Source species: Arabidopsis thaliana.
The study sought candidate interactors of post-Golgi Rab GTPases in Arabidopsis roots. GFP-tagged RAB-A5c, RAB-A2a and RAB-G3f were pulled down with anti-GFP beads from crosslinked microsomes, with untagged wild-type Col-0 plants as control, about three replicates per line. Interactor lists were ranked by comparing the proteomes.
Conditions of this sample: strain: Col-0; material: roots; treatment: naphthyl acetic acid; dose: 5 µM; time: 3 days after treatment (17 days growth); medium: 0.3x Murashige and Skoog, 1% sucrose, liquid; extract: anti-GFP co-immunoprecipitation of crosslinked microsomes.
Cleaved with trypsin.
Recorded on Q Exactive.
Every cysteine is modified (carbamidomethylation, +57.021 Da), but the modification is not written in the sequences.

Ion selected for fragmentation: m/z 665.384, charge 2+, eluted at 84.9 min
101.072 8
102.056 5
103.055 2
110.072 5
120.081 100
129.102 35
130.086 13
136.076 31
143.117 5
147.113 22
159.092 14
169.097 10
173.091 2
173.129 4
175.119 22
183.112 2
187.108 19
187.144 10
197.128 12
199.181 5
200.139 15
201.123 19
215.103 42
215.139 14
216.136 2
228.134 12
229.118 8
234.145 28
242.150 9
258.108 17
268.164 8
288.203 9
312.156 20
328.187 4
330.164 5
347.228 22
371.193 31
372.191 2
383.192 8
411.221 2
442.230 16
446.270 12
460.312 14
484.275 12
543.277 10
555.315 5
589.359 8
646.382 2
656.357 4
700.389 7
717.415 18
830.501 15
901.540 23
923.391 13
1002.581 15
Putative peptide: VDLTAIQEILSK, 99%
PTMs: none | Theoretical neutral mass: 1328.7551 Da | Bonds covered: 10 of 11 | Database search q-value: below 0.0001 | Neutral mass: 1328.753 Da | Order not shown by the fragments: V1-D2
Explained peaks: [(101.072, "imm Q"), (102.056, "imm E"), (129.102, "y1-H2O"), (130.086, "y1-NH3"), (147.113, "y1"), (187.108, "a2"), (215.103, "b2"), (216.136, "y2-H2O"), (234.145, "y2"), (312.156, "int DLT-H2O"), (328.187, "b3"), (330.164, "int DLT"), (347.228, "y3"), (371.193, "int IQE"), (411.221, "b4-H2O"), (442.230, "int AIQE"), (460.312, "y4"), (484.275, "int IQEI"), (589.359, "y5"), (700.389, "y6-NH3"), (717.415, "y6"), (830.501, "y7"), (901.540, "y8"), (1002.581, "y9")]